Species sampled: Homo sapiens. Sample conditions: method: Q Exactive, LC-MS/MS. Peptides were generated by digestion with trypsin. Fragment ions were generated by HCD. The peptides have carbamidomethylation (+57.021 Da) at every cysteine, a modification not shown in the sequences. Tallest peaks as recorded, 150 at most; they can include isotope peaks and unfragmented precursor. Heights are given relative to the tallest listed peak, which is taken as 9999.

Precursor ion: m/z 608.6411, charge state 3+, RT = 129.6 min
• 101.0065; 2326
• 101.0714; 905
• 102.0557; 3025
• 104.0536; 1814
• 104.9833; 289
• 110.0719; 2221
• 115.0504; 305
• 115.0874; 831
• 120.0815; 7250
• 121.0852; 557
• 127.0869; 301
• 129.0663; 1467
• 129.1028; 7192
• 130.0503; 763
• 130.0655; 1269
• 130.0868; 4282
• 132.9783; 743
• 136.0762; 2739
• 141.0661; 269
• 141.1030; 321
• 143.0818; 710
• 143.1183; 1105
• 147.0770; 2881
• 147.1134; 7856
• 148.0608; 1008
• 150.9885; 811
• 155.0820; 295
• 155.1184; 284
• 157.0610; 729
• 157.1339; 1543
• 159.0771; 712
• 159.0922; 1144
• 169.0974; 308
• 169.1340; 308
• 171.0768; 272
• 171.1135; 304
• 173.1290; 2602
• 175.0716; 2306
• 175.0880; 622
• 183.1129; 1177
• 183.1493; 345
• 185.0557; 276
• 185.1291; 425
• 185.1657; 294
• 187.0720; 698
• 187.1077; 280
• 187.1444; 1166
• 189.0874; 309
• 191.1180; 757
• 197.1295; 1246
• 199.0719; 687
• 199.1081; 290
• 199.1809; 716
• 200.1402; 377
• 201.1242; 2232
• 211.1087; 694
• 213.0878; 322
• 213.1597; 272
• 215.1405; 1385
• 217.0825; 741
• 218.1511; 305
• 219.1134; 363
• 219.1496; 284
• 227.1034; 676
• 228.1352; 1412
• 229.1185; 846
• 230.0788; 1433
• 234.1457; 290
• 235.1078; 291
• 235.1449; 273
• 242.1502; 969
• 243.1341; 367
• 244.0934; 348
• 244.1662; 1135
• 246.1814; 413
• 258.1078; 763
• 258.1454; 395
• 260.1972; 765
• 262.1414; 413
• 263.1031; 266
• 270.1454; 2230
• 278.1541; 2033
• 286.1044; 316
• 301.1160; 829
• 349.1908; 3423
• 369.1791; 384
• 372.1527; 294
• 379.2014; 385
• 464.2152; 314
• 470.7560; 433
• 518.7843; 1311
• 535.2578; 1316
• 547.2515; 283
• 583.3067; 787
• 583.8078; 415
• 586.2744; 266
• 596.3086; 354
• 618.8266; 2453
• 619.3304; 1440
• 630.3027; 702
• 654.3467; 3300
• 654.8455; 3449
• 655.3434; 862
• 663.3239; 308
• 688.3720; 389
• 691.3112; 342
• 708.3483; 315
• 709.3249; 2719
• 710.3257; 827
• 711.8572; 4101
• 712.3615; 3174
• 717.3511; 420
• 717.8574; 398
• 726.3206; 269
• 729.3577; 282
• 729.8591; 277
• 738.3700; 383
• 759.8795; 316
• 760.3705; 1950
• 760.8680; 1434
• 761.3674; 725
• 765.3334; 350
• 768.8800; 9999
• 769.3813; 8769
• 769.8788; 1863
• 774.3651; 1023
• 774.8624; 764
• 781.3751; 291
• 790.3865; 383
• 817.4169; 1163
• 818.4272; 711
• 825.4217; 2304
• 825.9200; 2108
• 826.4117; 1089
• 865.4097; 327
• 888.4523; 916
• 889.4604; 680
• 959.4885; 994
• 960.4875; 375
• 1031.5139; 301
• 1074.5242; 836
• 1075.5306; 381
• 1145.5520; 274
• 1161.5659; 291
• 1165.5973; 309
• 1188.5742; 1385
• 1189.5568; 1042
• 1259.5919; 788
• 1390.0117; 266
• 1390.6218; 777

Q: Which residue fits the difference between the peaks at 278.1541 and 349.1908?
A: The two peaks differ by 71.0367; this matches alanine (A), residue mass 71.0371.

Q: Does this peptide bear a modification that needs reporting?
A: No, nothing to report.

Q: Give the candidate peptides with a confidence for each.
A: SSINDAAEFRVVADAMK
Probability correct: 99%

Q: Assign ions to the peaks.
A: y1 (147.1134) | y2 (278.1541) | y3 (349.1908) | y4 (464.2152) | y5 (535.2578) | y9++ (518.7843) | y10 (1165.5973) | y10++ (583.3067) | y11++ (618.8266) | y12++ (654.3467) | y13++ (711.8572) | y14++ (768.8800) | y15++ (825.4217) | b2 (175.0716) | b14++ (738.3700) | y1-H2O (129.1028) | y1-NH3 (130.0868) | y14-H2O++ (759.8795) | y14-NH3++ (760.3705) | b2-H2O (157.0610) | b3-H2O (270.1454) | b14-H2O++ (729.3577) | a2 (147.0770) | internal-AA-CO (115.0874) | internal-AA (143.0818) | internal-VA-CO (143.1183) | internal-DA-CO (159.0771) | internal-VA (171.1135) | internal-SI-CO (173.1290) | internal-SI-H2O (183.1129) | internal-DA (187.0720) | internal-IN-CO (200.1402) | internal-SI (201.1242) | internal-IN (228.1352) | internal-ND (230.0788) | internal-DAA (258.1078) | internal-NDA (301.1160) | internal-NDAA (372.1527) | E immonium (102.0557) | M immonium (104.0536) | F immonium (120.0815) | F immonium 13C (121.0852) | y10++ 13C (583.8078) | y11++ 13C (619.3304) | y12++ 13C (654.8455) | y12++ 13C2 (655.3434) | y13++ 13C (712.3615) | b14-H2O++ 13C (729.8591) | y14-NH3++ 13C (760.8680) | y14-NH3++ 13C2 (761.3674) | y14++ 13C (769.3813) | y14++ 13C2 (769.8788) | y15++ 13C (825.9200)

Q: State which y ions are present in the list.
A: y1, y2, y3, y4, y5, y9, y10, y11, y12, y13, y14 and y15.